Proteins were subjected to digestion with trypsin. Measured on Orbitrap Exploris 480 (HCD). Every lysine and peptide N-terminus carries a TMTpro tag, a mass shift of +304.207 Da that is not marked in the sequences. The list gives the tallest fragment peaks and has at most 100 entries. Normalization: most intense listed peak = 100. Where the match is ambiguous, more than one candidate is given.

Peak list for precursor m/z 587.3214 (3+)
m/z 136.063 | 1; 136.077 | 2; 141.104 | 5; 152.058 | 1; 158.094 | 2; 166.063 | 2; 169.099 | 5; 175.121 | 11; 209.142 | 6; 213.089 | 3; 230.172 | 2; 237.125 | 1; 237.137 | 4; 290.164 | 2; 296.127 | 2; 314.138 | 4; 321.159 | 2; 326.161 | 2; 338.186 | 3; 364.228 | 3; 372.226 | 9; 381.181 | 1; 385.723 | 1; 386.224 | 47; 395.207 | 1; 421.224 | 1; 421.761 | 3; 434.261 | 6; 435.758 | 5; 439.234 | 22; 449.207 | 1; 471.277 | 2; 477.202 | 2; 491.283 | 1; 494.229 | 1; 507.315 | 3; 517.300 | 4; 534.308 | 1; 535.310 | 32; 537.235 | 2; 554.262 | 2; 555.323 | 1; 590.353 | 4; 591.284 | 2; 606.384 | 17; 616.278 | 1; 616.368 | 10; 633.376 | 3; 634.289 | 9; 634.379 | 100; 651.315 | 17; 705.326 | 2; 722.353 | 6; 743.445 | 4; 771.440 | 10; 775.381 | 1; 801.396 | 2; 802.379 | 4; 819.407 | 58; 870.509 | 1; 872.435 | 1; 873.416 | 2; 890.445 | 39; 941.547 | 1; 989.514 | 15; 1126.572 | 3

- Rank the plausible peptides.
  1) ETVHVAPAPDTYR	confident, 99%

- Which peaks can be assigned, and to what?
  y1 = 175.121, y2 = 338.186, y3 = 439.234, y4 = 554.262, y5 = 651.315, y5++ = 326.161, y6 = 722.353, y7 = 819.407, y8 = 890.445, y9 = 989.514, y10 = 1126.572, b1 = 434.261, b2 = 535.310, b3 = 634.379, b4 = 771.440, b4++ = 386.224, b5 = 870.509, b5++ = 435.758, b6 = 941.547, b6++ = 471.277, b8++ = 555.323, y1-NH3 = 158.094, y2-NH3 = 321.159, y3-H2O = 421.224, y4-NH3 = 537.235, y5-NH3 = 634.289, y6-NH3 = 705.326, y7-H2O = 801.396, y7-NH3 = 802.379, y8-H2O = 872.435, y8-NH3 = 873.416, b2-H2O = 517.300, b3-H2O = 616.368, a2 = 507.315, a3 = 606.384, a4 = 743.445, int AP-CO = 141.104, int AP = 169.099, int VH-CO = 209.142, int PD = 213.089, int VH = 237.137, int PDT-H2O = 296.127, int PDT = 314.138, int PAPD = 381.181, int PDTY = 477.202, immonium Y = 136.077

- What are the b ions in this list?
  b1, b2, b3, b4, b5, b6 and b8.

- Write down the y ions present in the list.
  y1, y2, y3, y4, y5, y6, y7, y8, y9 and y10.

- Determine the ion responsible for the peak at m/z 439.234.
  m/z 439.234 is identified as y3, representing the last 3 residues (TYR), charge 1+.